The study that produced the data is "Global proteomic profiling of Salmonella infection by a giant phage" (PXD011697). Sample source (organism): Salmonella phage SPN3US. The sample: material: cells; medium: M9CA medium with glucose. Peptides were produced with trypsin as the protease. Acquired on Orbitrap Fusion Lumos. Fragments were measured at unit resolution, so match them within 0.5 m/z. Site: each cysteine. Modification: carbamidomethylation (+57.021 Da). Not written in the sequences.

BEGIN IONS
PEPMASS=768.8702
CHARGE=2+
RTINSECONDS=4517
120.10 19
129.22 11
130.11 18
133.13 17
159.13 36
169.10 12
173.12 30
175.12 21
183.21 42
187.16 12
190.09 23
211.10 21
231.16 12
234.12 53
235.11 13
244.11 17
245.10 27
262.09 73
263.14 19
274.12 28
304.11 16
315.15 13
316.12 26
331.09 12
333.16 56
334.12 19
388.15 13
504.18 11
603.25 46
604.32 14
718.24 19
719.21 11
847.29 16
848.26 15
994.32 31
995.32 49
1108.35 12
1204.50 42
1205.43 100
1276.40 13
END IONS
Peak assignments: y1+ +R at 175.12; y2+ +E at 304.11; y4+ +AE at 504.18; y5+ +V at 603.25; y6+ +D at 718.24; y7+ +E at 847.29; y8+ +F at 994.32; y10+ +PI at 1204.50; b2+ +NF at 262.09; b3+ +A at 333.16; b2-H2O+ at 244.11; b2-NH3+ at 245.10; b3-H2O+ at 315.15; b3-NH3+ at 316.12; a2+ at 234.12; imm F at 120.10; y5+ iso1 at 604.32; y6+ iso1 at 719.21
ID: NFAPIFEDVAEER (prob. 0.99)
Mods: none; Chemical formula: C69H101N17O23; Calculated monoisotopic mass: 1535.7256 Da; Matched intensity: 49%; Bond coverage: 9 of 12; Measured neutral mass: 1535.726 Da